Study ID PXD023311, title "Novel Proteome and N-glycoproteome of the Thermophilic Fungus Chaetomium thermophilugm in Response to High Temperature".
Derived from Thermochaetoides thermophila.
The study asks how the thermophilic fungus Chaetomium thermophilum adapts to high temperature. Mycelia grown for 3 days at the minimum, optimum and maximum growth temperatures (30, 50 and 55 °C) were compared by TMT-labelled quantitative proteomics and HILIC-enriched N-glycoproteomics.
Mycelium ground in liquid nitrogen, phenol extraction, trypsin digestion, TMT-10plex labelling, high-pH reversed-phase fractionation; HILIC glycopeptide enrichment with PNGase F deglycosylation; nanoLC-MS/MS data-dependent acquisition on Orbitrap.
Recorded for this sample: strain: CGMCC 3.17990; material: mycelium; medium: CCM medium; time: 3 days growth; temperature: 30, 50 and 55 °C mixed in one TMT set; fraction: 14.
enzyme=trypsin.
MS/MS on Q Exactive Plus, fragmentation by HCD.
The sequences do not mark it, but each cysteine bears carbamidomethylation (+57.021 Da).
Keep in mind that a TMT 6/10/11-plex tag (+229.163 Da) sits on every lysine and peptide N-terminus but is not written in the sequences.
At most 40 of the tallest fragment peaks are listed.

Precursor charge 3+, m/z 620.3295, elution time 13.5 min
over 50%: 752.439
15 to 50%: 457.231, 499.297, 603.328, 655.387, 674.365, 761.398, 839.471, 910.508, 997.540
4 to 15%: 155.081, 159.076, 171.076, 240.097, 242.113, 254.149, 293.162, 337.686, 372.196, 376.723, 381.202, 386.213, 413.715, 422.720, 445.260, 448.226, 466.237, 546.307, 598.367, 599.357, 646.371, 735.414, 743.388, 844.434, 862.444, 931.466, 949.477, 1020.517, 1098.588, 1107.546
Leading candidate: GSATGASTSASPGVLGGPR
Chance of being right: 0.99
Formula: C74[13C]4H132N23[15N]O28 | Theoretical neutral mass: 1857.9747 Da | Error: -4.3 ppm | Explained intensity: 83% | Cleavages seen: 14 of 18 | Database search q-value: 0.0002 | Taxon: Chaetomium thermophilum | Precursor neutral mass: 1857.967 Da
Annotated peaks:
- internal-PG, 155.08
- internal-SA, 159.08
- internal-SPG, 242.11
- internal-PGV, 254.15
- y8 2+, 376.72
- y4, 386.21
- b3, 445.26
- y5, 499.30
- b4, 546.31
- y6, 598.37
- b5, 603.33
- a6, 646.37
- y7, 655.39
- b6, 674.37
- y8-NH3, 735.41
- y17 2+, 743.39
- y8, 752.44
- b7, 761.40
- y9, 839.47
- b8-H2O, 844.43
- b8, 862.44
- y10, 910.51
- b9-H2O, 931.47
- b9, 949.48
- y11, 997.54
- b10, 1020.52
- y12, 1098.59
- b11, 1107.55